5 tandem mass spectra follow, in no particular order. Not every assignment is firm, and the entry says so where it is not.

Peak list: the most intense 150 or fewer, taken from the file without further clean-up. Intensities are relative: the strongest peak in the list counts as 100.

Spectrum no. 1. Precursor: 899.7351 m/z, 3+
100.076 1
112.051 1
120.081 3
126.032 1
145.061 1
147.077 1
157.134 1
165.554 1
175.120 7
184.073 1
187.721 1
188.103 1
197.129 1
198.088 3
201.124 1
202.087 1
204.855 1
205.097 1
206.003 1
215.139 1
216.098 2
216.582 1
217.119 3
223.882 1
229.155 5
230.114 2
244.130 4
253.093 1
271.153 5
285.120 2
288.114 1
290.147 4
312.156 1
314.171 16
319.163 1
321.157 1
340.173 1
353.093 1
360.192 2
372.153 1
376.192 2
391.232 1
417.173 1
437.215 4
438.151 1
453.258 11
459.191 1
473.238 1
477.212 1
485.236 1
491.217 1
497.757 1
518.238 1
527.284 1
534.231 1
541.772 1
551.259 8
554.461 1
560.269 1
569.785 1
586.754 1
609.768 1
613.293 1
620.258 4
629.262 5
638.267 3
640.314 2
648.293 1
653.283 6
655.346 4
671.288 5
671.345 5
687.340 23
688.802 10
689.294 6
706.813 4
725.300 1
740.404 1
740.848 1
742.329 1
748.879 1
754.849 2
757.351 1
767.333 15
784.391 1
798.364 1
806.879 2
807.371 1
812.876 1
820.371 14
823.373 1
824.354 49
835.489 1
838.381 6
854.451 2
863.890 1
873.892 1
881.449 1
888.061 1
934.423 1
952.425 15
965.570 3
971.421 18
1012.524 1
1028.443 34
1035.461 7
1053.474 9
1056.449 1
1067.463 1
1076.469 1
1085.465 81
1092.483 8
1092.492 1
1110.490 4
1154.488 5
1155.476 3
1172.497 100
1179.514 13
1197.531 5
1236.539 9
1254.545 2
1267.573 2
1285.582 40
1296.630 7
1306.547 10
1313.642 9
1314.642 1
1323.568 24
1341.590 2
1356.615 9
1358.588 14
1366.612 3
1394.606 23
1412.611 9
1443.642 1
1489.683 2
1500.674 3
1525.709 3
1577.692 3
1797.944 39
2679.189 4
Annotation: 120.081 is immonium F, 145.061 is int. GS, 175.120 is y1, 188.103 is int. NT-CO, 198.088 is int. NT-H2O, 201.124 is int. LS, 205.097 is int. GF, 216.098 is int. NT, 271.153 is b2, 290.147 is y2, 340.173 is b3-H3PO4, 437.215 is y3, 438.151 is b3, 453.258 is b4-H3PO4, 477.212 is y8-H2O(2+), 518.238 is b9-H2O(2+), 534.231 is y4-NH3, 551.259 is y4, 586.754 is y11(2+), 620.258 is b5-H2O, 638.267 is b5, 671.288 is b13(2+), 706.813 is b14(2+), 725.300 is b6, 740.404 is b7-H3PO4, 742.329 is y15-NH3(2+), 754.849 is b15-NH3(2+), 767.333 is y6, 798.364 is b16-NH3(2+), 806.879 is b16(2+), 820.371 is b7-H2O, 824.354 is y7, 838.381 is b7, 854.451 is b8-H3PO4, 863.890 is b18(2+), 934.423 is b8-H2O, 952.425 is b8, 971.421 is y8, 1012.524 is b10-H3PO4, 1028.443 is y9, 1035.461 is b9-H2O, 1053.474 is b9, 1067.463 is y10-H2O, 1085.465 is y10, 1092.483 is b10-H2O, 1110.490 is b10, 1154.488 is y11-H2O, 1155.476 is y11-NH3, 1172.497 is y11, 1179.514 is b11-H2O, 1197.531 is b11, 1236.539 is b12-H2O, 1254.545 is b12, 1267.573 is y12-H2O, 1285.582 is y12, 1323.568 is b13-H2O, 1341.590 is b13, 1356.615 is y13, 1394.606 is b14-H2O, 1412.611 is b14, 1443.642 is y14, 1500.674 is y15, 1525.709 is b15
Potential peptides:
1. RNS(+79.97)LSSLNTGSGSALSGGFGSENFDR - 95%
2. RNSLS(+79.97)SLNTGSGSALSGGFGSENFDR - 5%
Positional isomers that this scan does not fully resolve.
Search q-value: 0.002 | Organism: Exaiptasia diaphana

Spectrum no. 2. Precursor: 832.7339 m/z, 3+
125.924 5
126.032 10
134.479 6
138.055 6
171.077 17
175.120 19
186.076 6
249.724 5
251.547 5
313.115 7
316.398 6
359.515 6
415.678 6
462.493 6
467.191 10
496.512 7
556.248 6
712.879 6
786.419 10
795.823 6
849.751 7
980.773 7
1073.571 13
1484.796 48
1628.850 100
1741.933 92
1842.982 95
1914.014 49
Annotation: 175.120 is y1, 786.419 is y15(2+), 1073.571 is y10, 1484.796 is y14, 1628.850 is y16, 1741.933 is y17, 1842.982 is y18, 1914.014 is y19
Potential peptides:
1. ATS(+79.97)DQATLGSPGTRPPAPPPNLDR - 45%
2. AT(+79.97)SDQATLGSPGTRPPAPPPNLDR - 30%
3. ATSDQAT(+79.97)LGSPGTRPPAPPPNLDR - 10%
Positional isomers that this scan does not fully resolve.
Organism: Exaiptasia diaphana

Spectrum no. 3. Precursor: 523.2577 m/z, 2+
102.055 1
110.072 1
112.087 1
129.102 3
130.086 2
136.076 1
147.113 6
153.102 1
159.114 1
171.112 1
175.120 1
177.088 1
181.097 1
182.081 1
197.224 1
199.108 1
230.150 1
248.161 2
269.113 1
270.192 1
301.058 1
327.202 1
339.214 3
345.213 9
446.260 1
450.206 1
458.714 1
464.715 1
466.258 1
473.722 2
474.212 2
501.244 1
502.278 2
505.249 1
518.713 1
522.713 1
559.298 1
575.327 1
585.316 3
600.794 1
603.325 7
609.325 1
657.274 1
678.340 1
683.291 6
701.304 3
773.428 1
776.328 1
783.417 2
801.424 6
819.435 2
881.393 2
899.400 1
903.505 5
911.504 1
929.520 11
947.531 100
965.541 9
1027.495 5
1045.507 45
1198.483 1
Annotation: 112.087 is immonium R-NH3, 129.102 is y1-H2O, 130.086 is y1-NH3, 136.076 is immonium Y, 147.113 is y1, 230.150 is y2-H2O, 248.161 is y2, 270.192 is b2, 327.202 is y3-H2O, 339.214 is b3-H3PO4, 345.213 is y3, 446.260 is y4, 450.206 is b7(2+), 502.278 is b4-H3PO4, 603.325 is b5-H3PO4, 609.325 is y5, 678.340 is y6-H3PO4, 683.291 is b5-H2O, 701.304 is b5, 776.328 is y6, 801.424 is b7-H3PO4, 881.393 is b7-H2O, 899.400 is b7, 1045.507 is p
Potential peptides:
1. RLS(+79.97)YTPTK - 99%
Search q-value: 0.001 | Organism: Exaiptasia diaphana

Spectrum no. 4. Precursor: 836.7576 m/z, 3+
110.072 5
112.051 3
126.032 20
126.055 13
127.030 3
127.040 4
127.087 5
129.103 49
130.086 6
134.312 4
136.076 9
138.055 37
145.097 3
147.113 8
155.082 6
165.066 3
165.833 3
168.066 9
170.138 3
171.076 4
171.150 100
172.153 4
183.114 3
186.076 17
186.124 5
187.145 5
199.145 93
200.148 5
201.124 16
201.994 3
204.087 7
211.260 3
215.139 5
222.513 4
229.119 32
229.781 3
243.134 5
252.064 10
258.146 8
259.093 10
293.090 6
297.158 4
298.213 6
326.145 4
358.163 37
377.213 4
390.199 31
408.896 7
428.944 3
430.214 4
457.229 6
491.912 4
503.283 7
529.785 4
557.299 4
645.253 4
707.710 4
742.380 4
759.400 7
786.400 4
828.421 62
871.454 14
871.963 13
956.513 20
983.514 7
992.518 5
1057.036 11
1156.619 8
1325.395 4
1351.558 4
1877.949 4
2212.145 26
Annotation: 129.103 is y1-H2O, 130.086 is y1-NH3, 147.113 is y1, 171.150 is a2, 172.153 is a2 13C, 186.124 is int. GK, 199.145 is b2, 200.148 is b2 13C, 201.124 is int. VE-CO, 215.139 is int. EI-CO, 229.119 is int. VE, 243.134 is int. EI, 258.146 is y2-H2O, 259.093 is int. EE, 298.213 is b3, 358.163 is int. VEE, 390.199 is y3, 457.229 is int. VVEE, 503.283 is y4, 742.380 is y6-NH3, 759.400 is y6, 828.421 is y7-H3PO4, 871.454 is y15-H3PO4(2+), 871.963 is y15-H3PO4(2+) 13C, 956.513 is y8-H3PO4, 992.518 is y17-H3PO4(2+), 1057.036 is y18-H3PO4(2+), 2212.145 is y19-H3PO4
Potential peptides:
1. VVVEEIGKETEQIKS(+79.97)QQLNEK - 99%
Organism: Exaiptasia diaphana

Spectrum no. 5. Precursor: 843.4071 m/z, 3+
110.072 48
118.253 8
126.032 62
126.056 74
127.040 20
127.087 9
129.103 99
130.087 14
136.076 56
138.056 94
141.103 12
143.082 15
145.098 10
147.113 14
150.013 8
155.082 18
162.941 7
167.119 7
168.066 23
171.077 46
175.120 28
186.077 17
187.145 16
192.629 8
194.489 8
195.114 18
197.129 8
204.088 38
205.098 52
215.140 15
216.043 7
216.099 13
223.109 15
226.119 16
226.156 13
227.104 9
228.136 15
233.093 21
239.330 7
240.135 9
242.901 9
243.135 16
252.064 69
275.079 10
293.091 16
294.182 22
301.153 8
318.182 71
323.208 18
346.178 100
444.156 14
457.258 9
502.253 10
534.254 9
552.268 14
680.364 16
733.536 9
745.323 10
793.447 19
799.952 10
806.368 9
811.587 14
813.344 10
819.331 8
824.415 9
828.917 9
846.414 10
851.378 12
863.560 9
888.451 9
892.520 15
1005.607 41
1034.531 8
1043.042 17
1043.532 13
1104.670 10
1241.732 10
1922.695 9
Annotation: 110.072 is immonium H, 129.103 is y1-H2O, 130.087 is y1-NH3, 136.076 is immonium Y, 147.113 is y1, 233.093 is b2-H3PO4, 294.182 is y2, 346.178 is b3-H3PO4, 444.156 is b3, 534.254 is y4-H2O, 552.268 is y4, 680.364 is y5, 793.447 is y6, 799.952 is y13(2+), 892.520 is y7, 1005.607 is y8, 1034.531 is y17-NH3(2+), 1043.042 is y17(2+), 1104.670 is y9, 1241.732 is y10
Potential peptides:
1. S(+79.97)YIEQDNTQQHVIVIKEEFK - 99%
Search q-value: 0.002 | Organism: Exaiptasia diaphana

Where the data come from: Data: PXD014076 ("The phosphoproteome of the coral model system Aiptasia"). The sample material stems from Exaiptasia diaphana. Protein digestion was performed with trypsin. The software merged each recognised isotope cluster into one peak at charge 1.